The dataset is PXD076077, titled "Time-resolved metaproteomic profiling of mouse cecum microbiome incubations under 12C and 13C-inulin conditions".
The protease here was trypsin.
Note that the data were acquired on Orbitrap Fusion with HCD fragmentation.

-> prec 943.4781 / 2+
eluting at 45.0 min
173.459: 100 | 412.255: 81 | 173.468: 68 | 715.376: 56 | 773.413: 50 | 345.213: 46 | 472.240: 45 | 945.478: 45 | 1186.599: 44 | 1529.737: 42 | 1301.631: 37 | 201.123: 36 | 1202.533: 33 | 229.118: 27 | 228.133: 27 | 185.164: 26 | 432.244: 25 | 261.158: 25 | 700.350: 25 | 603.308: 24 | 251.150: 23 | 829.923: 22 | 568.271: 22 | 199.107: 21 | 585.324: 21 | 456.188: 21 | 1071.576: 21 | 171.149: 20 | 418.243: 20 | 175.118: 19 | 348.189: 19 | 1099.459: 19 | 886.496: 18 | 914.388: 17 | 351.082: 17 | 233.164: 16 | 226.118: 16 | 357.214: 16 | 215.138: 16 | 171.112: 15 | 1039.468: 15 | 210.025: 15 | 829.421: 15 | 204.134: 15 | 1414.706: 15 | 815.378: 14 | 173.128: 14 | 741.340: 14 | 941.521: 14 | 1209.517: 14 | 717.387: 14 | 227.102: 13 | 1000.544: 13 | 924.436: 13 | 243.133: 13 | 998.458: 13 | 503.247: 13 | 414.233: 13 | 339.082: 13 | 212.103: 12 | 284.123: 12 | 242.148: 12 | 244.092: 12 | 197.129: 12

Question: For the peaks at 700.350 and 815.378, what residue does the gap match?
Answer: The peaks are 115.028 apart, matching aspartate (D) with residue mass 115.027.

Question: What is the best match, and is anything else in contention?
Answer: DLKDLDDANIGLNGSPTK (firm, 99%)

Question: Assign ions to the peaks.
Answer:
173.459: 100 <unassigned> | 412.255: 81 <unassigned> | 173.468: 68 <unassigned> | 715.376: 56 <unassigned> | 773.413: 50 <y8> | 345.213: 46 <y3> | 472.240: 45 <b4> | 945.478: 45 <unassigned> | 1186.599: 44 <y12> | 1529.737: 42 <y15> | 1301.631: 37 <y13> | 201.123: 36 <a2> | 1202.533: 33 <unassigned> | 229.118: 27 <b2> | 228.133: 27 <unassigned> | 185.164: 26 <unassigned> | 432.244: 25 <y4> | 261.158: 25 <unassigned> | 700.350: 25 <b6> | 603.308: 24 <y6> | 251.150: 23 <unassigned> | 829.923: 22 <y16^2 isotope> | 568.271: 22 <unassigned> | 199.107: 21 <unassigned> | 585.324: 21 <b5> | 456.188: 21 <unassigned> | 1071.576: 21 <y11> | 171.149: 20 <unassigned> | 418.243: 20 <unassigned> | 175.118: 19 <unassigned> | 348.189: 19 <unassigned> | 1099.459: 19 <unassigned> | 886.496: 18 <y9> | 914.388: 17 <unassigned> | 351.082: 17 <unassigned> | 233.164: 16 <unassigned> | 226.118: 16 <unassigned> | 357.214: 16 <b3> | 215.138: 16 <unassigned> | 171.112: 15 <unassigned> | 1039.468: 15 <unassigned> | 210.025: 15 <unassigned> | 829.421: 15 <y16^2> | 204.134: 15 <unassigned> | 1414.706: 15 <y14> | 815.378: 14 <b7> | 173.128: 14 <unassigned> | 741.340: 14 <unassigned> | 941.521: 14 <unassigned> | 1209.517: 14 <unassigned> | 717.387: 14 <unassigned> | 227.102: 13 <unassigned> | 1000.544: 13 <y10> | 924.436: 13 <unassigned> | 243.133: 13 <unassigned> | 998.458: 13 <unassigned> | 503.247: 13 <unassigned> | 414.233: 13 <y4-H2O> | 339.082: 13 <unassigned> | 212.103: 12 <unassigned> | 284.123: 12 <unassigned> | 242.148: 12 <unassigned> | 244.092: 12 <unassigned> | 197.129: 12 <unassigned>

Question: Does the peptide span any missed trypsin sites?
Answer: Total missed: 1 (after K3).

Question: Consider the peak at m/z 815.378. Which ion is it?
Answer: m/z 815.378 is labelled b7, which refers to the first 7 residues (DLKDLDD), charge 1+.

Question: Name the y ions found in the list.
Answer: y3, y4, y6, y8, y9, y10, y11, y12, y13, y14, y15 and y16.

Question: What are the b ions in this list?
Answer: b2, b3, b4, b5, b6 and b7.